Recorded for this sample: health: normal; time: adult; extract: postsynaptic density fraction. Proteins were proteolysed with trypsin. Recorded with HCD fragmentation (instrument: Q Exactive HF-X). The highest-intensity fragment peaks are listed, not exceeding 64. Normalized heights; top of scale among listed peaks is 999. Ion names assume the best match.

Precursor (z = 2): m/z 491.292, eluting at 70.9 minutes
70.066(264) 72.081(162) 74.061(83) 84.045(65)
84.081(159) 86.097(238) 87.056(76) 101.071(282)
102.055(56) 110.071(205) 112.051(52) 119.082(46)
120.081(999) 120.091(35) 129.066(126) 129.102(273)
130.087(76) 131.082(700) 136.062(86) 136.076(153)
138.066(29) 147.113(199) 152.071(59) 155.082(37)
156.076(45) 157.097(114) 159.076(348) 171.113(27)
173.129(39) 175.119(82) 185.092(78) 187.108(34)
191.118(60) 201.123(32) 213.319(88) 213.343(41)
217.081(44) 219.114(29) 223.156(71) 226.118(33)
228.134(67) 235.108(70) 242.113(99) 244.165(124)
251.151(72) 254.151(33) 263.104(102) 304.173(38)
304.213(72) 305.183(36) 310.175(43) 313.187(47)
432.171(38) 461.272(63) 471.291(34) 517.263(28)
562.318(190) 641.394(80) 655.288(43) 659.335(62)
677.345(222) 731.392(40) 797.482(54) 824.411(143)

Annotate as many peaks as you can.
147.113 y1 +K, 244.165 y2 +P, 471.291 y4 +VQ, 641.394 y6 +AV, 797.482 y8 +GV, 185.092 b2 +SP, 242.113 b3 +G, 129.102 y1-H2O, 130.087 y1-NH3, 157.097 a2, 70.066 imm P, 72.081 imm V, 84.045 imm Q-NH3, 84.081 imm K-NH3, 101.071 imm Q

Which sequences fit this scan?
1. SPGVAVVQPK [confident]

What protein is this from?
Solute carrier family 25 member 12 (SLC25A12, A0A8I3WT12, Callithrix jacchus), residues 664 to 673 (not unique: other genes encoding it, 1).

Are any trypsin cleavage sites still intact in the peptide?
No missed cleavages.

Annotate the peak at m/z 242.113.
The ion b3 accounts for m/z 242.113: the first 3 residues (SPG), charge 1+.